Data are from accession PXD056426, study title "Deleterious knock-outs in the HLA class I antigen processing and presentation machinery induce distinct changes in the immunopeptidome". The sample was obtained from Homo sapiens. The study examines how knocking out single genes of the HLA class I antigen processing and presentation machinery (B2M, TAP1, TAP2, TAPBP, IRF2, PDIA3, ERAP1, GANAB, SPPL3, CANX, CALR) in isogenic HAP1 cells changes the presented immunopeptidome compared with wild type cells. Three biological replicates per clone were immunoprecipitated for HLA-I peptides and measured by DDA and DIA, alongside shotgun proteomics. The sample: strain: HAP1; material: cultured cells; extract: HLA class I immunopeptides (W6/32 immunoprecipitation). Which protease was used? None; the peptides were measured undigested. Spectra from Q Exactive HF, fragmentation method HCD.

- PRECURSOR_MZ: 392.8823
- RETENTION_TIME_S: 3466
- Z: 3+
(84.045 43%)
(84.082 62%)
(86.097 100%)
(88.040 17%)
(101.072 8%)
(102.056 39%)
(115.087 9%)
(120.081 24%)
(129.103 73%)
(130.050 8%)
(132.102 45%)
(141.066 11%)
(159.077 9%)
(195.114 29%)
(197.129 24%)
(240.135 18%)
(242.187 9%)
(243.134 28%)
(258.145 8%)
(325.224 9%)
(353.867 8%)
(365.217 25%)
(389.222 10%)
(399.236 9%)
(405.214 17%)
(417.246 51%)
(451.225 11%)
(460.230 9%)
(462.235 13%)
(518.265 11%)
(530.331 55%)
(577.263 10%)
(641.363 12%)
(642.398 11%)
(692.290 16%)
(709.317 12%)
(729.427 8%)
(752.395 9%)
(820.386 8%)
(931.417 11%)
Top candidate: KLM(ox)EEIREL - very high
Monoisotopic mass: 1175.6220 Da; Precursor error: +2.6 ppm; Bond coverage: 6 of 8; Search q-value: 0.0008; From protein: Zinc finger protein 644 (ZNF644, Q9H582); Observed mass: 1175.625 Da
Fragment matches: 84.045 [Imm-E-H2O]; 84.082 [Imm-K-NH3]; 86.097 [Imm-L/I]; 102.056 [Imm-E]; 132.102 [y1+]; 195.114 [b3++]; 242.187 [b2+]; 243.134 [y2-H2O+]; 325.224 [b3-CH4SO+]; 389.222 [b3+]; 399.236 [y3-H2O+]; 417.246 [y3+]; 518.265 [b4+]; 530.331 [y4+]; 641.363 [y5-H2O+]
Probably co-isolated: KEFGDDKVQL, charge 3, m/z 393.54; its peaks: 258.145 [b2+]; 405.214 [b3+]; 462.235 [b4+]; 577.263 [b5+]; 692.290 [b6+]; 820.386 [b7+]